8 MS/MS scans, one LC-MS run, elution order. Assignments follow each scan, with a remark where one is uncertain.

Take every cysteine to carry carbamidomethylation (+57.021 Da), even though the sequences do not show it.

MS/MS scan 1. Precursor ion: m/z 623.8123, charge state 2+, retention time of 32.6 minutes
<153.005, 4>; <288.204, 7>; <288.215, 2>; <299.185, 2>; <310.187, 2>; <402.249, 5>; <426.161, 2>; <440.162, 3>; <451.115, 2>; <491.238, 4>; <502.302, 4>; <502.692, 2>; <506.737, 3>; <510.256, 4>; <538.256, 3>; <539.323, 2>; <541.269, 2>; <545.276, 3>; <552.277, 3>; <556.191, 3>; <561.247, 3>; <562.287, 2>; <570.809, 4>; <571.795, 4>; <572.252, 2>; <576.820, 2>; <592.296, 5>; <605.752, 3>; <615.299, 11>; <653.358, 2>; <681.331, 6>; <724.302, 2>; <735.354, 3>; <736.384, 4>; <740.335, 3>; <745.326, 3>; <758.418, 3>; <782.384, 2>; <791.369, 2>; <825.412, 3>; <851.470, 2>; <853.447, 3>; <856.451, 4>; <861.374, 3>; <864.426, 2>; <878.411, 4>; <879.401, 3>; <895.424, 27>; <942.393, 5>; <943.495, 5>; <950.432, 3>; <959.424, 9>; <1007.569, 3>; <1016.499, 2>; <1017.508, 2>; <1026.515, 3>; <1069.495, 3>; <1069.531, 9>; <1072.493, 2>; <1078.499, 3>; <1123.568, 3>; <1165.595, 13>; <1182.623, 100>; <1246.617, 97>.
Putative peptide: RM(+15.99)SPQEVDLR (prob. 90%)
Peaks accounted for: 1246.617 precursor, 895.424 b8-CH4SO, 615.299 precursor-NH3 2+, 959.424 b8, 288.204 y2, 681.331 b6-CH4SO, 942.393 b8-NH3, 943.495 y8, 856.451 y7, 502.302 y4, 745.326 b6, 1026.515 y9-CH4SO, 1072.493 b9

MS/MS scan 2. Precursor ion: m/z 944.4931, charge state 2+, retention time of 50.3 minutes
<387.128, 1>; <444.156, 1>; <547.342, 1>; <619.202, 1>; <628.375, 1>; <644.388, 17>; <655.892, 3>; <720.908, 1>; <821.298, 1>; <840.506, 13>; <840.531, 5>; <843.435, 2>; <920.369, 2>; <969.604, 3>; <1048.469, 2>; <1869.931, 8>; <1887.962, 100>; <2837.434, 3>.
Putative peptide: TTMDENEVKPVPPFKR (prob. 90%)
Peaks accounted for: 1887.962 precursor, 644.388 y5, 840.506 y7, 655.892 y11 2+, 843.435 y14 2+, 920.369 b8, 1048.469 b9, 821.298 b7, 547.342 y4

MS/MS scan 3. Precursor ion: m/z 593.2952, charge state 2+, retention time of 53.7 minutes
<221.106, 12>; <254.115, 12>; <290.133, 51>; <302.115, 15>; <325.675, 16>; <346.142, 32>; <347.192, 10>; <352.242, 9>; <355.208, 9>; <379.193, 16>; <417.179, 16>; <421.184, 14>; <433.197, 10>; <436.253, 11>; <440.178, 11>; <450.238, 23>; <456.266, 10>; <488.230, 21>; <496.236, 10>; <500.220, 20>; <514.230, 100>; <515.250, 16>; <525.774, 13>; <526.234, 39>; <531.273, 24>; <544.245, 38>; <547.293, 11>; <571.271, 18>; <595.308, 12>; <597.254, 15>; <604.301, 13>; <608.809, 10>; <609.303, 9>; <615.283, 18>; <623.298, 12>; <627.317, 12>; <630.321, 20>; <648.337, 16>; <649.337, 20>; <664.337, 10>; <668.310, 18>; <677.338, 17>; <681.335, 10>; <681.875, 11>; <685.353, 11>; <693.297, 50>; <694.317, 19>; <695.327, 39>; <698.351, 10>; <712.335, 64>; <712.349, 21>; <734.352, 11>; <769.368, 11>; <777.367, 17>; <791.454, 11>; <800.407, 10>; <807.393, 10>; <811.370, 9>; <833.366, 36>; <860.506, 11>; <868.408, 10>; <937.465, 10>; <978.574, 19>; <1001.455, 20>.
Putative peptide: ALPAPTM(+15.99)PTPSS (prob. 90%)
Peaks accounted for: 290.133 y3, 833.366 y8, 488.230 y5, 1001.455 y10, 571.271 y6-CH4SO, 769.368 y8-CH4SO, 698.351 b7

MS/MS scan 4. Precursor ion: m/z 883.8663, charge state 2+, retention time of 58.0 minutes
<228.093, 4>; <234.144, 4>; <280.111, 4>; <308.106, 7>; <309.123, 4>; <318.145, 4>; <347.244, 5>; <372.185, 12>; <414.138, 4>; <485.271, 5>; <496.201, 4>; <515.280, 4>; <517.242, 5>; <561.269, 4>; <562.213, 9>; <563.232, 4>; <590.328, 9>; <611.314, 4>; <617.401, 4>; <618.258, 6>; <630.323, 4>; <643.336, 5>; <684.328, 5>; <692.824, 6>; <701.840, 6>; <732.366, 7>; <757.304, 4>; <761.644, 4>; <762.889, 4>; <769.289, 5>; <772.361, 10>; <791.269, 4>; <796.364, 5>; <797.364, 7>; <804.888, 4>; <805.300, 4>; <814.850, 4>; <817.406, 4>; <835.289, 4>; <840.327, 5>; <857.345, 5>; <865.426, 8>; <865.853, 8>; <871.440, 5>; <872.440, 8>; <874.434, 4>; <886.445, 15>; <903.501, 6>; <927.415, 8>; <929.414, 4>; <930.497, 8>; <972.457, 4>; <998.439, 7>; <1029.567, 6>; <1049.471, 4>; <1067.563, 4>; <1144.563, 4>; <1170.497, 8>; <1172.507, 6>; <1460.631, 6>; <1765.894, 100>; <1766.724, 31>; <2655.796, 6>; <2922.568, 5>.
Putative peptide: FCTSTGDAMGMNM(+15.99)ISK (prob. 55%) or FCTSTGDAMGM(+15.99)NMISK (prob. 35%)
The site of the modification is ambiguous.
Peaks accounted for (top candidate): 1766.724 precursor, 927.415 y8, 1170.497 y11, 308.106 b2, 998.439 y9, 732.366 y7-CH4SO, 769.289 b7, 840.327 b8, 796.364 y7, 1049.471 y10-CH4SO, 280.111 a2, 234.144 y2

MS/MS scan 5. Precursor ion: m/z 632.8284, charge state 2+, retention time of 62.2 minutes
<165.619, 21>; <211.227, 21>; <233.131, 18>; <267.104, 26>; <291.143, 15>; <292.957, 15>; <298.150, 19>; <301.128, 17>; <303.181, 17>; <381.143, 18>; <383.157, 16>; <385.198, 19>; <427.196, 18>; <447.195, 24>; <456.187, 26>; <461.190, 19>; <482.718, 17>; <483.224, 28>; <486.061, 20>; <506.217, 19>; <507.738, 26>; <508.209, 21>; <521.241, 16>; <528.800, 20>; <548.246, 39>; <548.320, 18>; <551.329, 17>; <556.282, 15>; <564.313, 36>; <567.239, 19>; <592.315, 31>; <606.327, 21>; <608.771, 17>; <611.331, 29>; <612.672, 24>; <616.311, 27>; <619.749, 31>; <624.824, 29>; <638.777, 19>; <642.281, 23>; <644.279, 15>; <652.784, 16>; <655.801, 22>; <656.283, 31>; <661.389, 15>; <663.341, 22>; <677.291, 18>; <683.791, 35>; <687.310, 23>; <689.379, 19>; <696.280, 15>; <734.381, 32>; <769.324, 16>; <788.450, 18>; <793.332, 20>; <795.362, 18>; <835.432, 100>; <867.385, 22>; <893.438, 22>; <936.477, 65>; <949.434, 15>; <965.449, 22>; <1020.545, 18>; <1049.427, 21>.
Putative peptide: TNLTTAASNMLK (prob. 90%)
Peaks accounted for: 835.432 y8, 936.477 y9, 734.381 y7, 592.315 y5, 663.341 y6

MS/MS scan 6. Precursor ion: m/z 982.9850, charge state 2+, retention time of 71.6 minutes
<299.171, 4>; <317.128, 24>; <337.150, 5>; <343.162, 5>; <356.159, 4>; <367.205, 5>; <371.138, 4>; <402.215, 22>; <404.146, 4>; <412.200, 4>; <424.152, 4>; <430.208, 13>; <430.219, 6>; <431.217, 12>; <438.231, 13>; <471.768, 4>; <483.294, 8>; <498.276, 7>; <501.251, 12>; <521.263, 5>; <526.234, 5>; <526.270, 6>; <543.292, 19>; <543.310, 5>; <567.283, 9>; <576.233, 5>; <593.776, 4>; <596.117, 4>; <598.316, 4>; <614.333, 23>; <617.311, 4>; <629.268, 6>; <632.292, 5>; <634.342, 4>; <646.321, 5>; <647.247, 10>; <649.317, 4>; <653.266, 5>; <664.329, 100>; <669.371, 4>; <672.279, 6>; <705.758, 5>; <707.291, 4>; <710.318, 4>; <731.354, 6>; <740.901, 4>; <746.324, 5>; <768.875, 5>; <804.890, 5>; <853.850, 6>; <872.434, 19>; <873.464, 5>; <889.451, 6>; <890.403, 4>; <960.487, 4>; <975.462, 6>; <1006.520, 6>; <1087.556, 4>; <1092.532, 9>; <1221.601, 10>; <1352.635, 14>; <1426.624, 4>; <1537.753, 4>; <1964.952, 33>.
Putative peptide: MGQIIAMQSNNLPEAYGK (prob. 90%)
Peaks accounted for: 664.329 y6, 1964.952 precursor, 317.128 b3, 614.333 b6, 402.215 a4, 543.292 b5, 430.208 b4, 438.231 y4, 567.283 y5, 1092.532 y10, 526.270 b5-NH3, 873.464 y8-H2O, 646.321 y6-H2O, 412.200 b4-H2O, 299.171 int(GQI)

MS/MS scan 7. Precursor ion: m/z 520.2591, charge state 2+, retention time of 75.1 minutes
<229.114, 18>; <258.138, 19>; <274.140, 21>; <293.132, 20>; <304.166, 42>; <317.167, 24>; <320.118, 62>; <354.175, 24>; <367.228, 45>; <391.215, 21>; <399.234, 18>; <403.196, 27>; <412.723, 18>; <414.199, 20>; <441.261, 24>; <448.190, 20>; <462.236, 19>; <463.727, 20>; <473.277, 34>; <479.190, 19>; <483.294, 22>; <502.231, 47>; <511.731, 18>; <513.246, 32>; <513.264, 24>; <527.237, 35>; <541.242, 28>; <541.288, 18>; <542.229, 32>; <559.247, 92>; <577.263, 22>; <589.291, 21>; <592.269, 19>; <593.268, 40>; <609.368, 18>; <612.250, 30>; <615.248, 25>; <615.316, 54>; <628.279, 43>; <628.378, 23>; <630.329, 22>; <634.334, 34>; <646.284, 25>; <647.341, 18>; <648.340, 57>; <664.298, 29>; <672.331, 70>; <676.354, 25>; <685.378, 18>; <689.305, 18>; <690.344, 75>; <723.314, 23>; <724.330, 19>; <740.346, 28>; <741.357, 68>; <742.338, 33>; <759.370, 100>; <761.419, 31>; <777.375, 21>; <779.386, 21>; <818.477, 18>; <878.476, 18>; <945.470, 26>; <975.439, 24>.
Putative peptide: EKFGDLSIM (prob. 95%)
Peaks accounted for: 759.370 b7-H2O, 559.247 b5-H2O, 690.344 b6, 672.331 b6-H2O, 577.263 b5, 777.375 b7, 462.236 b4

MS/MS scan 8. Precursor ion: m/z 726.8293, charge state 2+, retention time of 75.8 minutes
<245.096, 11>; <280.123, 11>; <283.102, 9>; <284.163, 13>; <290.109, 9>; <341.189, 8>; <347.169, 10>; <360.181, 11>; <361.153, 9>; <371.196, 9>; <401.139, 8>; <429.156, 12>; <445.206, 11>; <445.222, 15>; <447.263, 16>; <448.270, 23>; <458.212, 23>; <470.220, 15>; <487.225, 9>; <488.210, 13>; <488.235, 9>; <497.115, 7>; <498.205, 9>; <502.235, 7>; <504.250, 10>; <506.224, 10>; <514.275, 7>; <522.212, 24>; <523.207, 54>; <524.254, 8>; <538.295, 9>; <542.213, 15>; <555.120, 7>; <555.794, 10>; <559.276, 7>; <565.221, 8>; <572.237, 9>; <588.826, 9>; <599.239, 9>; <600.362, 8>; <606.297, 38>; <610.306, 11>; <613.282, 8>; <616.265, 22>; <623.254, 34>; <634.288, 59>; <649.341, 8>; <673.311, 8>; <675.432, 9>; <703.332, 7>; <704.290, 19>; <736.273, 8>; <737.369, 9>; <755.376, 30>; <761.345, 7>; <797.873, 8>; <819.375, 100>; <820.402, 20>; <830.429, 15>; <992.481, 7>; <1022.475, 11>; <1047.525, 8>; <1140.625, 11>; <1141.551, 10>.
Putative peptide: GDQYGLPVTPM(+15.99)MQ (prob. 45%) or GDQYGLPVTPMM(+15.99)Q (prob. 40%)
The site of the modification is ambiguous.
Peaks accounted for (top candidate): 819.375 y7, 634.288 b6, 623.254 y5, 755.376 y7-CH4SO, 522.212 y4, 616.265 b6-H2O, 361.153 y3-CH4SO, 283.102 b3-H2O

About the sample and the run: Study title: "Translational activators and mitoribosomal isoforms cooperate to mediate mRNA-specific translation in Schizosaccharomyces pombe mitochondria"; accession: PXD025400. The sample derives from Schizosaccharomyces pombe 927. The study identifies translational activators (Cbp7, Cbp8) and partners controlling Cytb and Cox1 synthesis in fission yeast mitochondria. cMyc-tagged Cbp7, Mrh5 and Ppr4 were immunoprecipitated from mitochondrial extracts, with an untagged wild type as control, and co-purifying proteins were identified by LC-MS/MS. The sample was digested using trypsin. Measured on timsTOF Pro.